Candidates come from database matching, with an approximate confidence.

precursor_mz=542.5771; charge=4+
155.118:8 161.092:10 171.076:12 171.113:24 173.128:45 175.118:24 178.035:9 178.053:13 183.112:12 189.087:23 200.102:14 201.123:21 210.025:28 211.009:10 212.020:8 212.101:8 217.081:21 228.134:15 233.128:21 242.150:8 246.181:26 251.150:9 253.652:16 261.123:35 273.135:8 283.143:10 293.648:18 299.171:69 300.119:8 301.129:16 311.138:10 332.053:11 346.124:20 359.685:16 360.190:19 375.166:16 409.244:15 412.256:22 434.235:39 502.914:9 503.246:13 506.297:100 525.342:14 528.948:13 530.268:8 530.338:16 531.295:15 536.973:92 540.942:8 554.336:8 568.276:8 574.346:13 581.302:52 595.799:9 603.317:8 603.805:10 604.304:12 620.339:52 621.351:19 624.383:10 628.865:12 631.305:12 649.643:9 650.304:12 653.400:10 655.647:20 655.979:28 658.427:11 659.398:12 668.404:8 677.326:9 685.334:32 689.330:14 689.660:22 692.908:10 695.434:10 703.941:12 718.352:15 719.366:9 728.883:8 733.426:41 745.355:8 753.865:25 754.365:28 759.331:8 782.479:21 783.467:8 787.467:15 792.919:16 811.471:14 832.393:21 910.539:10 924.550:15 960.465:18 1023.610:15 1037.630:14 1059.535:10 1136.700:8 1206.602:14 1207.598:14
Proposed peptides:
1. VAQILKEPKVAASVLNPYVK (99%)
Modifications: none
Formula: C101H171N25O27
Monoisotopic mass: 2166.2776 Da
Explained intensity: 26%
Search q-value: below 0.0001
From protein: ATP synthase peripheral stalk subunit OSCP, mitochondrial (ATP5PO, P48047)
Location: 65-84
Taxon: Homo sapiens
Neutral mass: 2166.279 Da
Labelled peaks: 171.113 is b2, 242.150 is internal VAA, 246.181 is y2, 253.652 is y4++, 299.171 is b3, 360.190 is internal PYV, 375.166 is internal NPY, 409.244 is y3, 412.256 is b4, 506.297 is y4, 525.342 is b5, 603.317 is y5-NH3, 620.339 is y5, 659.398 is b13-H2O++, 668.404 is b13++, 733.426 is y6, 782.479 is b7
Probably mixed in: VTSEELHYFVQNHFTSAR [z=4] - 175.118 is y1, 201.123 is b2, 434.235 is y4, 581.302 is y5, 960.465 is y8, 1059.535 is y9, 1206.602 is y10

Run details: Organisms in this study: Homo sapiens and Mus musculus. Digest: trypsin. The instrument was Q Exactive.